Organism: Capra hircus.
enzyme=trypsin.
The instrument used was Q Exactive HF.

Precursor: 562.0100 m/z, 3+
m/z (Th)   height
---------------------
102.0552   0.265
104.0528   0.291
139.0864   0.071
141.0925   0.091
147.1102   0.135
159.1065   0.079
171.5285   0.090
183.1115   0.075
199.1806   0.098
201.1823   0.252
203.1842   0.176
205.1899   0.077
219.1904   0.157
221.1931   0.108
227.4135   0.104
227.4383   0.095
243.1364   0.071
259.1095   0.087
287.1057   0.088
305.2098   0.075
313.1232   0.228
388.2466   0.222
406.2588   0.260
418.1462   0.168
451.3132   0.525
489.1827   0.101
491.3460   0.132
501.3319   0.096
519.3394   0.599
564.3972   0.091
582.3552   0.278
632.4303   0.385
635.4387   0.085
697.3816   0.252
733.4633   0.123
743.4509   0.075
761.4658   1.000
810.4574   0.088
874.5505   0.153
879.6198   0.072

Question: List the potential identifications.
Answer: [+304.2054]-TLLELLDMK[+304.2054], probability 99%

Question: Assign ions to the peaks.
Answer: 451.3132 y1, 582.3552 y2, 697.3816 y3, 810.4574 y4, 406.2588 b1, 519.3394 b2, 632.4303 b3, 761.4658 b4, 874.5505 b5, 501.3319 b2-H2O, 743.4509 b4-H2O, 491.3460 a2, 102.0552 immonium E, 104.0528 immonium M, 305.2098 intact tag

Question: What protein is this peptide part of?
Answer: Uridine-cytidine kinase (UCKL1, A0A8C2QUW6), residues 215 to 223.

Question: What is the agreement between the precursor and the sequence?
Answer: Referenced to the computed m/z of 562.0107, the error is -1.2 ppm.